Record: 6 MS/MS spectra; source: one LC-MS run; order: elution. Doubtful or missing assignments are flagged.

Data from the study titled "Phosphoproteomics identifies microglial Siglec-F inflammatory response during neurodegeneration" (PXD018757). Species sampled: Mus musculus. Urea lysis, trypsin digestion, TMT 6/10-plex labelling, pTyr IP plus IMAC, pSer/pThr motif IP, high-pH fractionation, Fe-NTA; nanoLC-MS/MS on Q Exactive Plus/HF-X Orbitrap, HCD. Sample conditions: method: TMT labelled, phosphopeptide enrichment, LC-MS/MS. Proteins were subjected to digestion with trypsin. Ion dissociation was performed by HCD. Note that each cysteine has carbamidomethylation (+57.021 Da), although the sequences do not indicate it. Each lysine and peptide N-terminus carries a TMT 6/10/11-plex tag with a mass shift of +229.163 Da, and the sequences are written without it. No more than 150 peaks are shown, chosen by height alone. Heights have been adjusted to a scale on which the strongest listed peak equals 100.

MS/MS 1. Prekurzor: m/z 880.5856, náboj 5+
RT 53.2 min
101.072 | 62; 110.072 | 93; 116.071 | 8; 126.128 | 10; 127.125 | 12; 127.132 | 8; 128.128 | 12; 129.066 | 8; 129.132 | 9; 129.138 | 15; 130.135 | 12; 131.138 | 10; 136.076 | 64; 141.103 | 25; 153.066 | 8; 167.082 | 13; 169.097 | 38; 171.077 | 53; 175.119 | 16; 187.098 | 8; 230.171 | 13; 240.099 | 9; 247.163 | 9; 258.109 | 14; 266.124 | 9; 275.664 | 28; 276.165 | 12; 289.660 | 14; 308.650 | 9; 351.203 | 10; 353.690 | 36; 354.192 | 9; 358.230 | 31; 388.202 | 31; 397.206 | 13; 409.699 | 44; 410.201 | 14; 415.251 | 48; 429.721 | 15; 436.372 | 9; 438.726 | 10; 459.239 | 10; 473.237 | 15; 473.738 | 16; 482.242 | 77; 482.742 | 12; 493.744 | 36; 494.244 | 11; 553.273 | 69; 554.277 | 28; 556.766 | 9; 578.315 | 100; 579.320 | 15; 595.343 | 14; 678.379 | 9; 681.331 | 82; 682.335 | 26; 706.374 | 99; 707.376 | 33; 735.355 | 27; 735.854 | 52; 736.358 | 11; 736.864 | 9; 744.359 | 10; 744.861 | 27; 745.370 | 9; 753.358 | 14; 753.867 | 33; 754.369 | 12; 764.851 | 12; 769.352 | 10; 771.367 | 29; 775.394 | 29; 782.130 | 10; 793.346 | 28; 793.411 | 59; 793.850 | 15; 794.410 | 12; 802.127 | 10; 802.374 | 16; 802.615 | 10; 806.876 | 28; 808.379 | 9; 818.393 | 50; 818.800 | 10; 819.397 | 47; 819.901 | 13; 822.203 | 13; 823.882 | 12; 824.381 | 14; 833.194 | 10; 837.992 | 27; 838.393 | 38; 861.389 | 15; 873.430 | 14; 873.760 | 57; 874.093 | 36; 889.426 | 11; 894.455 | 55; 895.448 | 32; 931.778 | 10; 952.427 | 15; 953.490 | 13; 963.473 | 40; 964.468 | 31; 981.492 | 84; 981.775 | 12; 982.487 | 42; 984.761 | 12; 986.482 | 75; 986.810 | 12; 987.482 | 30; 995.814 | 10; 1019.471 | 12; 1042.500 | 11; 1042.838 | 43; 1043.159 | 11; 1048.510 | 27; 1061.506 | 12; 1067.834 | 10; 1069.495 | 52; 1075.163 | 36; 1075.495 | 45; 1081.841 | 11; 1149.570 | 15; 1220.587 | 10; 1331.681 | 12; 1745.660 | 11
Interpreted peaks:
175.12: y1 +R
553.27: y5
681.33: y6 +Q
818.39: y7 +H
409.70: y7++
889.43: y8 +A
986.48: y9 +P
493.74: y9++
793.35: y14++
358.23: b1 +Q
415.25: b2 +G
578.32: b3 +Y
706.37: b4 +Q
793.41: b5 +S
894.46: b6 +T
981.49: b7 +S
1149.57: b9 +PA
744.36: y14-H3PO4++
775.39: b5-H2O
963.47: b7-H2O
1061.51: b8-NH3
1331.68: b11-H3PO4
678.38: a4
953.49: a7
129.07: internal-GA
141.10: internal-PA-CO
169.10: internal-PA
266.12: internal-HQ
101.07: Q immonium
110.07: H immonium
136.08: Y immonium
230.17: whole tag
126.13: reporter
127.13: reporter
127.13: reporter
128.13: reporter
129.13: reporter
129.14: reporter
130.14: reporter
131.14: reporter
410.20: y7++ isotope
494.24: y9++ isotope
554.28: y5 isotope
579.32: b3 isotope
682.34: y6 isotope
707.38: b4 isotope
793.85: y14++ isotope
794.41: b5 isotope
819.40: y7 isotope
964.47: b7-H2O isotope
982.49: b7 isotope
987.48: y9 isotope
Best candidate: QGYQSTSPALS(ph)PT(ph)HQNSHYRPSPPHTS(ph)PAHQGASYR (outside chance, 35%); or QGYQSTSPALS(ph)PTHQNSHYRPS(ph)PPHT(ph)SPAHQGASYR (outside chance, 25%); or QGYQSTSPALS(ph)PTHQNSHYRPSPPHT(ph)S(ph)PAHQGASYR (outside chance, 5%); or QGYQSTSPALS(ph)PT(ph)HQNSHYRPS(ph)PPHTSPAHQGASYR (outside chance, 5%)

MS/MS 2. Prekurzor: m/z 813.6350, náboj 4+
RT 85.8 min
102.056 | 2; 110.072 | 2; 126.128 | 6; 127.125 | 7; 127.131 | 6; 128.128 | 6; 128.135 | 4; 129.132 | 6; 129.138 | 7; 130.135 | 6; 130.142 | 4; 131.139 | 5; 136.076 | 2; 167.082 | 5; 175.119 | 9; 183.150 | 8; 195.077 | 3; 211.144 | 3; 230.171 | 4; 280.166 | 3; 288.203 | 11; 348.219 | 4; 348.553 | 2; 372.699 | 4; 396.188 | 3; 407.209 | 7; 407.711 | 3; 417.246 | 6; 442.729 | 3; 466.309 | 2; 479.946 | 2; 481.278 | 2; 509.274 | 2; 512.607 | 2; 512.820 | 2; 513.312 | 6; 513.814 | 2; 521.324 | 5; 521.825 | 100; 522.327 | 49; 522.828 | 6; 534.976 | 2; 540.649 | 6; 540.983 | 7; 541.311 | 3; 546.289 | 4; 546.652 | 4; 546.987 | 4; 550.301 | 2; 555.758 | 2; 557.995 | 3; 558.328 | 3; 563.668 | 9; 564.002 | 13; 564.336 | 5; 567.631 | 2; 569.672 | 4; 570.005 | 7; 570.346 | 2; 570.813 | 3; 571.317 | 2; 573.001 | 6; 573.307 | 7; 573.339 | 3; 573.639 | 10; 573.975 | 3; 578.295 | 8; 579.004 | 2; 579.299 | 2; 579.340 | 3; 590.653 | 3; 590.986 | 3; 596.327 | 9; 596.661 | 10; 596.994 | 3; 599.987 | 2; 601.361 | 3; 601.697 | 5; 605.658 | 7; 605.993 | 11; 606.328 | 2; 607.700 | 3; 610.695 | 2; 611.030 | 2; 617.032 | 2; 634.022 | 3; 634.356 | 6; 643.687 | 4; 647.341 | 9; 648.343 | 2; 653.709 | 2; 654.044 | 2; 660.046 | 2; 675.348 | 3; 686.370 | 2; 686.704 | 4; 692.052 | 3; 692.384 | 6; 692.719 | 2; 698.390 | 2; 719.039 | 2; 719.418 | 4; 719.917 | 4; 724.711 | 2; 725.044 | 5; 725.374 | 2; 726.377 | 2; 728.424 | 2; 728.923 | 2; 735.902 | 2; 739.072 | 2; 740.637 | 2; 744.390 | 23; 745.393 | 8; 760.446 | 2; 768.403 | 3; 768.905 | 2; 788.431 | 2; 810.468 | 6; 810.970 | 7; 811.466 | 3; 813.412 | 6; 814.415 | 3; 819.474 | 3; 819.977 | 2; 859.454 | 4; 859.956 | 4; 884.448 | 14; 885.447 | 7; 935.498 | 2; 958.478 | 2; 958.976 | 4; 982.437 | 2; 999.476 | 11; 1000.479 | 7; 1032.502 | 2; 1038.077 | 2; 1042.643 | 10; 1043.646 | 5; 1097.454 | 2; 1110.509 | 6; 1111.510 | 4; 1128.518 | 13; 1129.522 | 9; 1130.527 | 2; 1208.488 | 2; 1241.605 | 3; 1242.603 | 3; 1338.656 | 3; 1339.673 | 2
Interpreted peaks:
175.12: y1 +R
288.20: y2 +L
417.25: y3 +E
546.29: y4 +E
647.34: y5 +T
744.39: y6 +P
372.70: y6++
1097.45: y9 +DAS(ph)
570.81: b5++
768.40: b9++
512.61: b9+++
550.30: b10+++ +L
726.38: y6-H2O
407.21: y7-H3PO4++
884.45: y8-H3PO4
442.73: y8-H3PO4++
999.48: y9-H3PO4
1128.52: y10-H3PO4
1208.49: y10-H2O
1241.61: y11-H3PO4
1338.66: y12-H3PO4
1042.64: b5-H3PO4
521.83: b5-H3PO4++
719.42: b9-H3PO4++
859.45: b11-H3PO4++
183.15: internal-PI-CO
211.14: internal-PI
396.19: internal-PPSN
509.27: internal-PPSNL
102.06: E immonium
230.17: whole tag
126.13: reporter
127.13: reporter
127.13: reporter
128.13: reporter
128.14: reporter
129.13: reporter
129.14: reporter
130.14: reporter
130.14: reporter
131.14: reporter
407.71: y7-H3PO4++ isotope
522.33: b5-H3PO4++ isotope
522.83: b5-H3PO4++ 2nd isotope
571.32: b5++ isotope
648.34: y5 isotope
719.92: b9-H3PO4++ isotope
745.39: y6 isotope
768.91: b9++ isotope
859.96: b11-H3PO4++ isotope
885.45: y8-H3PO4 isotope
1000.48: y9-H3PO4 isotope
1043.65: b5-H3PO4 isotope
1129.52: y10-H3PO4 isotope
1130.53: y10-H3PO4 2nd isotope
1242.60: y11-H3PO4 isotope
Best candidate: ERSKT(ph)PPSNLS(ph)PIEDAS(ph)PTEELR (probable, 90%); or ERS(ph)KTPPSNLS(ph)PIEDAS(ph)PTEELR (outside chance, 5%)
Theoretical neutral mass: 3250.4967 Da
Error: +4.4 ppm
Bond coverage: 10 of 22
Organism: Mus musculus
Order not shown by the fragments: E1-T5, P6-N9, S11-E14, D15-S17

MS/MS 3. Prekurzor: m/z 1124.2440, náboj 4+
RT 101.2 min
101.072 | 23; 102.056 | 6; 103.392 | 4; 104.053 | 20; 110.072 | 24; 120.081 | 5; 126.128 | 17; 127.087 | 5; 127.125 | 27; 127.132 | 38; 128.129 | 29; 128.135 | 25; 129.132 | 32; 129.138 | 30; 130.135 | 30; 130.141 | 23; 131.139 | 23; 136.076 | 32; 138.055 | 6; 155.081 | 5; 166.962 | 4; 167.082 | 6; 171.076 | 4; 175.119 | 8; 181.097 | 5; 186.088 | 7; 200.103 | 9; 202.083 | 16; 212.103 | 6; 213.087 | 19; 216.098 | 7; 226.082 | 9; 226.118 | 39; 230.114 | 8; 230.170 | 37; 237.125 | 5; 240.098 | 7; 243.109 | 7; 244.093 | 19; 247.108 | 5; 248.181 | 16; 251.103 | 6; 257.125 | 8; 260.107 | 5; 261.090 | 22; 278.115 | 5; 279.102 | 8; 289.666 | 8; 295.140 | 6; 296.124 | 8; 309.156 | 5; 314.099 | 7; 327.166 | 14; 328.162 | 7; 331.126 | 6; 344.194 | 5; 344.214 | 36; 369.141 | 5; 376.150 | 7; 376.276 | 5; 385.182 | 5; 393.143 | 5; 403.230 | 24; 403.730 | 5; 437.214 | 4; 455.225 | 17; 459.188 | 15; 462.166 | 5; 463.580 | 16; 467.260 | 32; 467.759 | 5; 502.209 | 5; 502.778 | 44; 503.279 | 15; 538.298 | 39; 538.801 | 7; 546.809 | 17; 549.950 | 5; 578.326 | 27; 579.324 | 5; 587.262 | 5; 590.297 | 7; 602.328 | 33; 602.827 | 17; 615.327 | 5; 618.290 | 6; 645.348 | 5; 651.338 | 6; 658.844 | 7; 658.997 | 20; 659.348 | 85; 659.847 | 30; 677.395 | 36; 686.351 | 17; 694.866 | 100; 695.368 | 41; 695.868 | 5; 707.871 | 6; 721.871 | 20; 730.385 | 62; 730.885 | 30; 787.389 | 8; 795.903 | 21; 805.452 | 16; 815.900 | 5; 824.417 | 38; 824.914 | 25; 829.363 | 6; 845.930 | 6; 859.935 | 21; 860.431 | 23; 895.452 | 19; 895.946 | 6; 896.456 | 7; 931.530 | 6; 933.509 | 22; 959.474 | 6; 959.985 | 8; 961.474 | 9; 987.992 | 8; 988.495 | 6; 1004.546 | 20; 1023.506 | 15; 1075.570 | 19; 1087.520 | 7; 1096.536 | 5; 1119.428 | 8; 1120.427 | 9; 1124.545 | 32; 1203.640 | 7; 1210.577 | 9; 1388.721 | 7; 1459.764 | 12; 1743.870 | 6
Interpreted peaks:
279.10: y2 +EM
393.14: y3 +N
1119.43: y9
344.21: b1 +N
578.33: b3 +PH
289.67: b3++
677.40: b4 +V
805.45: b5 +Q
403.23: b5++
933.51: b6 +Q
467.26: b6++
1004.55: b7 +A
502.78: b7++
538.30: b8++ +A
1203.64: b9 +Q
602.33: b9++
659.35: b10++ +N
1388.72: b11 +A
694.87: b11++
1459.76: b12 +A
730.39: b12++
795.90: b13++ +M
824.42: b14++ +G
859.94: b15++ +A
895.45: b16++ +A
959.47: b17++ +Q
987.99: b18++ +G
1023.51: b19++ +A
261.09: y2-H2O
462.17: y4-H2O
686.35: b11-NH3++
721.87: b12-NH3++
787.39: b13-NH3++
815.90: b14-NH3++
186.09: internal-NA
200.10: internal-QA
202.08: internal-SN
213.09: internal-PN(deam)
216.10: internal-NE-CO
226.08: internal-NE-H2O
226.12: internal-QP
243.11: internal-QN
244.09: internal-NE
251.10: internal-YS
257.13: internal-QQ
260.11: internal-AMG
328.16: internal-QQA
331.13: internal-SNE
376.15: internal-PN(deam)Y
385.18: internal-AAQN
101.07: Q immonium
102.06: E immonium
104.05: M immonium
110.07: H immonium
136.08: Y immonium
230.17: whole tag
126.13: reporter
127.13: reporter
127.13: reporter
128.13: reporter
128.14: reporter
129.13: reporter
129.14: reporter
130.14: reporter
130.14: reporter
131.14: reporter
403.73: b5++ isotope
467.76: b6++ isotope
503.28: b7++ isotope
538.80: b8++ isotope
579.32: b3 isotope
602.83: b9++ isotope
659.85: b10++ isotope
695.37: b11++ isotope
695.87: b11++ 2nd isotope
730.89: b12++ isotope
824.91: b14++ isotope
860.43: b15++ isotope
895.95: b16++ isotope
896.46: b16++ 2nd isotope
988.50: b18++ isotope
1120.43: y9 isotope
Best candidate: NPHVQQAAQNAAMGAAQGAMNQPQT(ph)QYSATPN(deam)YTYSNEM (outside chance, 25%); or NPHVQQAAQNAAMGAAQGAMNQPQTQYSAT(ph)PNYTYSNEM with an M+1 precursor (outside chance, 10%); or NPHVQQAAQNAAMGAAQGAMN(deam)QPQT(ph)QYSATPNYTYSNEM (outside chance, 10%); or NPHVQQAAQNAAMGAAQGAMNQPQTQYSATPNYTY(ph)SNEM with an M+1 precursor (outside chance, 10%)

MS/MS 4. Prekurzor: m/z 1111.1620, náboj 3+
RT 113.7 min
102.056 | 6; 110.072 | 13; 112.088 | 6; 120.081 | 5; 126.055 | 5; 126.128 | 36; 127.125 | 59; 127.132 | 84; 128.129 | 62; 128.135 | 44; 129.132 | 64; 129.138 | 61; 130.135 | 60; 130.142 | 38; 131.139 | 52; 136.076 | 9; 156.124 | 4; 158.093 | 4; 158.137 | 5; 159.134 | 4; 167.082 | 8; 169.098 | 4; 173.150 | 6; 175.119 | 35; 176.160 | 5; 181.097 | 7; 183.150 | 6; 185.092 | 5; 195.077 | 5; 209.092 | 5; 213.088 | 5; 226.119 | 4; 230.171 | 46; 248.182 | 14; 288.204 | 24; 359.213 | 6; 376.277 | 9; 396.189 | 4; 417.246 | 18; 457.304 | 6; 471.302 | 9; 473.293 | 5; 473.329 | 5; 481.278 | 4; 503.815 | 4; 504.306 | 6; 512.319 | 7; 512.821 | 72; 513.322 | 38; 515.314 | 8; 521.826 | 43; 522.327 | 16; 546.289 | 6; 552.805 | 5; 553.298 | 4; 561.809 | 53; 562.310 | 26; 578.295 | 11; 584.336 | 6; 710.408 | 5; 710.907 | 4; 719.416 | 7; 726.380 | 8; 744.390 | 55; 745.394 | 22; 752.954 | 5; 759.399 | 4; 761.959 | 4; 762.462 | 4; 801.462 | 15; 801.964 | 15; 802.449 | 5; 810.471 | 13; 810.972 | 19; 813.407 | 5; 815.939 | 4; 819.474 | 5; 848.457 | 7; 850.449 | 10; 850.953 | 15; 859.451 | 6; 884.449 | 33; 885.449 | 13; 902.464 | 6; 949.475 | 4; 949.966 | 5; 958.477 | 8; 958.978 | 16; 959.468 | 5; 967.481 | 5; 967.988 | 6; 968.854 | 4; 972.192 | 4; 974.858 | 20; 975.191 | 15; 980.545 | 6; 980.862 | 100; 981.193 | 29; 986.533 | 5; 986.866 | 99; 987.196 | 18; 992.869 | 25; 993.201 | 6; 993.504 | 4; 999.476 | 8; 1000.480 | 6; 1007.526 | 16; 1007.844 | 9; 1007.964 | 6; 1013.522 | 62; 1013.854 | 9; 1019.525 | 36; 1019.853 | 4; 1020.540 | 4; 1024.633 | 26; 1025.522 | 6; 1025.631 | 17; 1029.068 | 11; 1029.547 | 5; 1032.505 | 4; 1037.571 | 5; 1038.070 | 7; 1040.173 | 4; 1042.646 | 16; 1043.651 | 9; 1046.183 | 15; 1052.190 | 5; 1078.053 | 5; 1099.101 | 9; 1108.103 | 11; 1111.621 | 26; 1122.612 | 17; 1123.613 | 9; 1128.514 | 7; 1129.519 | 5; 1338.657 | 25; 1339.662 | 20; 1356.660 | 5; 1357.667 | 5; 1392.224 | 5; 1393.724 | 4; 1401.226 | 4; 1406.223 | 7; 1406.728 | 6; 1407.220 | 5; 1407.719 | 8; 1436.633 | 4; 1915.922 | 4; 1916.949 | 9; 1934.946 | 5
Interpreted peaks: -
Best candidate: no confident match

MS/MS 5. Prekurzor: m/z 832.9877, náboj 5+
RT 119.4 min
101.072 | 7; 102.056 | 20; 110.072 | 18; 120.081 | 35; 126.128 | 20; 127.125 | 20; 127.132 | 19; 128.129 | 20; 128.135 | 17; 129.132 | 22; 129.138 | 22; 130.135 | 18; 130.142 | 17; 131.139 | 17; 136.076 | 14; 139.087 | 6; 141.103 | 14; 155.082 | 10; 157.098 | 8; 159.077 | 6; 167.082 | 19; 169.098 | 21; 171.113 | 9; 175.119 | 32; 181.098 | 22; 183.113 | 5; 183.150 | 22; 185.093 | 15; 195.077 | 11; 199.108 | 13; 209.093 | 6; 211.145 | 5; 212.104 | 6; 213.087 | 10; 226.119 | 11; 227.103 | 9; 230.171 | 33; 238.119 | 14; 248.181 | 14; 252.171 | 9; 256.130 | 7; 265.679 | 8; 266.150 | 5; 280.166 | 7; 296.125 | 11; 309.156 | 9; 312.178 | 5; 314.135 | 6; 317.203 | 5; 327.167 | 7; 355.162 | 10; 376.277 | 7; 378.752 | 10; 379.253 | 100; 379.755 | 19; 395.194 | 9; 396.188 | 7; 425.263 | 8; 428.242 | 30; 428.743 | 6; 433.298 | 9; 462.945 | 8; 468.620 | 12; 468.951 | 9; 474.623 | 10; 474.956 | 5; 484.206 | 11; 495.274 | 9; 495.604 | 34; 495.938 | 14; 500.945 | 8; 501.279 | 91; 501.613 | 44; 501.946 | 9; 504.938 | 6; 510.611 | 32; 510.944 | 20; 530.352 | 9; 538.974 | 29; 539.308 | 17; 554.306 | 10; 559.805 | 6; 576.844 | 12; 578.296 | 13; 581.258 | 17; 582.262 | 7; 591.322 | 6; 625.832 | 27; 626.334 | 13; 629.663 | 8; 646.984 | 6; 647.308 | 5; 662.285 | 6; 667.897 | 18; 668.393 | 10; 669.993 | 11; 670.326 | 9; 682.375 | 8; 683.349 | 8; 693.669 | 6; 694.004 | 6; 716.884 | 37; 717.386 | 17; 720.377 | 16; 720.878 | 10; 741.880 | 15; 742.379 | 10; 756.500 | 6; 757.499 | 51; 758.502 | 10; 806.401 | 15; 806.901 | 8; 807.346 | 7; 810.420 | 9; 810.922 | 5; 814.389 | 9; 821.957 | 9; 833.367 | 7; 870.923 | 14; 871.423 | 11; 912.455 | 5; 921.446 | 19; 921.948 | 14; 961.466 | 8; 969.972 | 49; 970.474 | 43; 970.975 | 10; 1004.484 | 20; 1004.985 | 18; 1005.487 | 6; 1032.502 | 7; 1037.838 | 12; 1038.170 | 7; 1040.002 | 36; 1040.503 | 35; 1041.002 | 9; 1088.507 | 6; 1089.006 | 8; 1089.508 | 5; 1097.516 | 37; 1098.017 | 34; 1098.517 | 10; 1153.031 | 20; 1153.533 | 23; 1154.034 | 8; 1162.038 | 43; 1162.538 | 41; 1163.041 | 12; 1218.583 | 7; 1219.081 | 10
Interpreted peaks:
175.12: y1 +R
312.18: y2 +H
425.26: y3 +L
554.31: y4 +E
683.35: y5 +E
814.39: y6 +M
741.88: y12++
806.40: y13++ +E
870.92: y14++ +E
921.45: y15++ +T
969.97: y16++ +P
646.98: y16+++
317.20: b1 +S
428.24: b3++ +KT(ph)
625.83: b7++
682.38: b8++ +L
961.47: y16-NH3++
1004.48: y17-H3PO4++
1040.00: y18-H3PO4++
1097.52: y19-H3PO4++
1218.58: y21-H3PO4++
757.50: b3-H3PO4
379.25: b3-H3PO4++
559.81: b6-H2O++
576.84: b7-H3PO4++
716.88: b9-H3PO4++
821.96: b11-H3PO4++
157.10: internal-PS-CO
167.08: internal-PS-H2O
171.11: internal-PT-CO
181.10: internal-PT-H2O
183.15: internal-PI-CO
185.09: internal-PS
199.11: internal-PT
211.15: internal-PI
396.19: internal-PPSN
101.07: Q immonium
102.06: E immonium
110.07: H immonium
230.17: whole tag
126.13: reporter
127.13: reporter
127.13: reporter
128.13: reporter
128.14: reporter
129.13: reporter
129.14: reporter
130.14: reporter
130.14: reporter
131.14: reporter
379.76: b3-H3PO4++ isotope
428.74: b3++ isotope
626.33: b7++ isotope
717.39: b9-H3PO4++ isotope
742.38: y12++ isotope
758.50: b3-H3PO4 isotope
806.90: y13++ isotope
871.42: y14++ isotope
921.95: y15++ isotope
970.47: y16++ isotope
970.98: y16++ 2nd isotope
1004.99: y17-H3PO4++ isotope
1005.49: y17-H3PO4++ 2nd isotope
1040.50: y18-H3PO4++ isotope
1041.00: y18-H3PO4++ 2nd isotope
1098.02: y19-H3PO4++ isotope
1098.52: y19-H3PO4++ 2nd isotope
1219.08: y21-H3PO4++ isotope
Best candidate: SKT(ph)PPSNLS(ph)PIEDAS(ph)PTEELRQAAEMEELHR (probable, 95%)
Theoretical neutral mass: 4159.8981 Da
Error: +1.0 ppm
Bond coverage: 15 of 30
Organism: Mus musculus
Order not shown by the fragments: K2-T3, P4-N7, S9-S15, L20-E25

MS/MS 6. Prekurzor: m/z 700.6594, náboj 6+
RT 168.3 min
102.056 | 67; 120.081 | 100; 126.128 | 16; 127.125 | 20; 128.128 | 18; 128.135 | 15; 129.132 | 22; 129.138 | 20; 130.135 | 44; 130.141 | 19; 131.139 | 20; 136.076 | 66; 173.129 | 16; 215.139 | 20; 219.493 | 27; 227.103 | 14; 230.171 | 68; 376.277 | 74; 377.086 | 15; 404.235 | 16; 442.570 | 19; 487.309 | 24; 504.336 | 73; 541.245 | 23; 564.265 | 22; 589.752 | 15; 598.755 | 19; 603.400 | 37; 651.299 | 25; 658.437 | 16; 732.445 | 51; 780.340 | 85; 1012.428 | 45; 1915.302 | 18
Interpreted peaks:
376.28: y1 +K
504.34: y2 +Q
603.40: y3 +V
732.45: y4 +E
658.44: y7++ +KII
404.24: b2 +SS
564.27: b3 +C
651.30: b4 +S
780.34: b5 +E
487.31: y2-NH3
1012.43: b7-H3PO4
227.10: internal-PE
102.06: E immonium
120.08: F immonium
136.08: Y immonium
230.17: whole tag
126.13: reporter
127.13: reporter
128.13: reporter
128.14: reporter
129.13: reporter
129.14: reporter
130.14: reporter
130.14: reporter
131.14: reporter
Best candidate: SSCSEYS(ph)PSIES(ph)DPEGFEIS(ph)PEKIIEVQK (favoured, 65%); or SSCSEYS(ph)PS(ph)IESDPEGFEIS(ph)PEKIIEVQK (outside chance, 15%); or SSCSEYS(ph)PS(ph)IES(ph)DPEGFEISPEKIIEVQK (outside chance, 5%)
Organism: Mus musculus